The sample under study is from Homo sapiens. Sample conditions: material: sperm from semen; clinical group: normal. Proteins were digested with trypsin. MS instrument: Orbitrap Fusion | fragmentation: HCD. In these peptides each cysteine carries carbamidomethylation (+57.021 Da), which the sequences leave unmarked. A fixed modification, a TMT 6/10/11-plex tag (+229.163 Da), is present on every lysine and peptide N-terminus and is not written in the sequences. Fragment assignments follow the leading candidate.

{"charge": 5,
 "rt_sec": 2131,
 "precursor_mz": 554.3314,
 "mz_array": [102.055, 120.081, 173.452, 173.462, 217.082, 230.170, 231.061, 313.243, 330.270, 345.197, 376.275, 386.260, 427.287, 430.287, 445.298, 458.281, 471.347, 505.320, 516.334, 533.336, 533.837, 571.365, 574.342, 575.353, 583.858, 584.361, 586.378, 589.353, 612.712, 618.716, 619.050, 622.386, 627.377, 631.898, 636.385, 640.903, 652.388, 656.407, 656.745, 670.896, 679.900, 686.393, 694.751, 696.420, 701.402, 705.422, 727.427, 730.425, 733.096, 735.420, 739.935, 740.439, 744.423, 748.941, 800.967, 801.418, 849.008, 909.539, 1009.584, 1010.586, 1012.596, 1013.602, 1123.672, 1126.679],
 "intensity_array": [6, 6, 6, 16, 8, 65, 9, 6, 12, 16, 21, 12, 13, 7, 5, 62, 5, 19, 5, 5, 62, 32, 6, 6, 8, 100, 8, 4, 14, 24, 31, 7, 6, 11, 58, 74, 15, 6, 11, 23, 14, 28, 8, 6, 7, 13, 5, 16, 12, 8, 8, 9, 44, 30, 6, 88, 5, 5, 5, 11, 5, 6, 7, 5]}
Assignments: 102.06: imm E, 120.08: imm F, 217.08: int SE, 230.17: intact tag, 231.06: int DD, 345.20: b1, 376.28: y1, 427.29: int KS-H2O, 430.29: a2, 445.30: int KS, 458.28: b2, 471.35: int LK, 505.32: y2, 516.33: int TGK, 533.84: y5²⁺, 571.37: b3, 574.34: int KSE, 575.35: y6-H2O²⁺, 584.36: y6²⁺, 586.38: int DLK, 618.72: y10³⁺, 619.05: y10³⁺ M+1, 627.38: b7-H2O²⁺, 631.90: y7-H2O²⁺, 636.39: b7²⁺, 640.90: y7²⁺, 652.39: y3, 656.41: y11³⁺, 656.75: y11³⁺ M+1, 670.90: b8-H2O²⁺, 679.90: b8²⁺, 686.39: b4, 694.75: y12³⁺, 696.42: y8-H2O²⁺, 701.40: int DDLK, 705.42: y8²⁺, 733.10: y13³⁺, 735.42: b9-H2O²⁺, 739.94: y9-H2O²⁺, 740.44: y9-H2O²⁺ M+1, 744.42: b9²⁺, 748.94: y9²⁺, 800.97: b10²⁺, 801.42: b5
Candidate: DLLDDLKSELTGKFEK [very high]
Formula: C114[13C]16H215N23[15N]4O37 | Calculated monoisotopic mass: 2766.6190 Da | Matched intensity: 86% | Cleavages seen: 14 of 15 | Protein's organism: Homo sapiens | Order not fixed by the main ion series: G12-K13